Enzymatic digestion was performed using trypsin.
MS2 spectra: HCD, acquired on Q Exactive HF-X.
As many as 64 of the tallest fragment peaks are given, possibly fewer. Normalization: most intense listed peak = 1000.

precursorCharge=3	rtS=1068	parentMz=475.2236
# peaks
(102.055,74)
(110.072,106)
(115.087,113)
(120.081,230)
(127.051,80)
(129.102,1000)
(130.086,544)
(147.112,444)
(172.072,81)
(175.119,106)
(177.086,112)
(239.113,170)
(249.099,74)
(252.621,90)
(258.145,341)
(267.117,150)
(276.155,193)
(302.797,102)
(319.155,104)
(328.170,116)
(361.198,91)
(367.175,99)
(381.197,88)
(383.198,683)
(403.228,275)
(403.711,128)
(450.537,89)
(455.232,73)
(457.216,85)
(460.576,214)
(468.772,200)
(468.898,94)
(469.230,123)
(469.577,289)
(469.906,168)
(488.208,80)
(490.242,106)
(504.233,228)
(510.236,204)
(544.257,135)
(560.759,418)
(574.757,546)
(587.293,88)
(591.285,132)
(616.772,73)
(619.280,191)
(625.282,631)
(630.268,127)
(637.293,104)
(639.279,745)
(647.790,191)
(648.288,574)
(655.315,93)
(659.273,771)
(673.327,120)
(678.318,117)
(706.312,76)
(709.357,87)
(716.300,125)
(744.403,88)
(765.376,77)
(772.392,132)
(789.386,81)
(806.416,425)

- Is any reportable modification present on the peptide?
  No modifications to list.

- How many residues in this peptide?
  Its length is 12 residues.

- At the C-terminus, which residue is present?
  Lysine (K)

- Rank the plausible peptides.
  GNRESDGFREEK
Conf.: almost certain

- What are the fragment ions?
  y1 = 147.11; y2 = 276.16; y6^2 = 383.20; b2 = 172.07; b3 = 328.17; b4 = 457.22; b6 = 659.27; b7 = 716.30; b9^2 = 510.24; b10^2 = 574.76; b11^2 = 639.28; y1-H2O = 129.10; y1-NH3 = 130.09; y2-H2O = 258.15; b11-H2O^2 = 630.27; GFR internal = 361.20; RESD internal = 488.21; GFRE internal = 490.24; E immonium = 102.06; F immonium = 120.08